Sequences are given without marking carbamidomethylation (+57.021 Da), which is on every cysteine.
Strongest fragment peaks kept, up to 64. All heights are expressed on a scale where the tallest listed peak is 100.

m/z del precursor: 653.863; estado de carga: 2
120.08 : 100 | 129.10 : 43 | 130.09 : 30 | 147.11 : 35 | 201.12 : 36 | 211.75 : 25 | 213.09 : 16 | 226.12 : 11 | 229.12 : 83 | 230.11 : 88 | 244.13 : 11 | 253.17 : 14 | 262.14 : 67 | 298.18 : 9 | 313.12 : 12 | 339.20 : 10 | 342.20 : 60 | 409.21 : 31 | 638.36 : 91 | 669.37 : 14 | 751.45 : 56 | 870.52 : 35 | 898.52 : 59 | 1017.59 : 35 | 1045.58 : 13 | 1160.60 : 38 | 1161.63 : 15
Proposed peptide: LRGPVDIFFDK, 99%
PTMs: none
Molecular formula: C62H95N15O16
Calculated mass: 1305.7081 Da
Matched intensity: 76%
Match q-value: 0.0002
Source protein: Glycine--tRNA ligase beta subunit (glyS, Q57EW1)
Residues: 731-741
Observed mass: 1305.711 Da
Residues the ladder does not order: L1-D6
Fragment ions: y1 at 147.11, y2 at 262.14, y3 at 409.21, y5 at 669.37, b6 at 638.36, b7 at 751.45, b8 at 898.52, b9 at 1045.58, b10 at 1160.60, y1-H2O at 129.10, y1-NH3 at 130.09, y2-H2O at 244.13, b2-NH3 at 253.17, a8 at 870.52, a9 at 1017.59, DI-CO internal at 201.12, DI internal at 229.12, immonium F at 120.08

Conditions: The specimen is from Brucella abortus. Cells were washed, sonicated in lysis buffer, then proteins were reduced, alkylated and trypsin-digested in solution. Nano-LC C18, 195 min gradient, Q Exactive HF, data-dependent top-15 HCD, label-free quantification with Proteome Discoverer/SEQUEST. Sample conditions: strain: 104-M; material: cells. For digestion, trypsin was used.